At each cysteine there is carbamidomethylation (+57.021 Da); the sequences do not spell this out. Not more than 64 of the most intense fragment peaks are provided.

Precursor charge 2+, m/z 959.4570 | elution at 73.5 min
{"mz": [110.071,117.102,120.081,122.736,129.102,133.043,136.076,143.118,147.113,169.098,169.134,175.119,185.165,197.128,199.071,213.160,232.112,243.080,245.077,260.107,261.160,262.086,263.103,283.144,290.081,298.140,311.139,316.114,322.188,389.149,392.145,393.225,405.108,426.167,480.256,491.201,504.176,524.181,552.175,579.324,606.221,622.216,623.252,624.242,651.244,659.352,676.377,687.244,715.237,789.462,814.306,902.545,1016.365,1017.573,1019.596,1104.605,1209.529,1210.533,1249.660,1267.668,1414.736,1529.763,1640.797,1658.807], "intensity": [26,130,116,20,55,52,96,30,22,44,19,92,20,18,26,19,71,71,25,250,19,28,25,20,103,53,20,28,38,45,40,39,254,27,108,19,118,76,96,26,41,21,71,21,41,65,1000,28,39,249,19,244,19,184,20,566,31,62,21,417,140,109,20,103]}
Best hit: VCEDFYSDLLPVSAFR
Match confidence: very strong
Mass error: +0.8 ppm; Intensity explained: 84%; Backbone bonds with an ion: 14 of 15; Precursor neutral mass: 1916.899 Da
Fragment assignments: 120.081 = imm(F), 133.043 = imm(C(cam)), 136.076 = imm(Y), 169.134 = internal PV-CO, 175.119 = y1, 197.128 = internal PV, 232.112 = a2, 245.077 = internal ED, 260.107 = b2, 262.086 = internal CE-CO, 263.103 = internal DF, 283.144 = internal FY-CO, 290.081 = internal CE, 311.139 = internal FY, 322.188 = y2, 389.149 = b3, 392.145 = internal EDF, 393.225 = y3, 405.108 = internal CED, 426.167 = internal DFY, 480.256 = y4, 504.176 = b4, 552.175 = internal CEDF, 579.324 = y5, 623.252 = a5, 651.244 = b5, 659.352 = y6-NH3, 676.377 = y6, 789.462 = y7, 814.306 = b6, 902.545 = y8, 1016.365 = b8, 1017.573 = y9, 1104.605 = y10, 1249.660 = y11-H2O, 1267.668 = y11, 1414.736 = y12, 1529.763 = y13, 1640.797 = y14-H2O, 1658.807 = y14

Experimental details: Proteins were proteolysed with trypsin. The peptide ions were fragmented by HCD; the mass spectrometer was Orbitrap Exploris 480.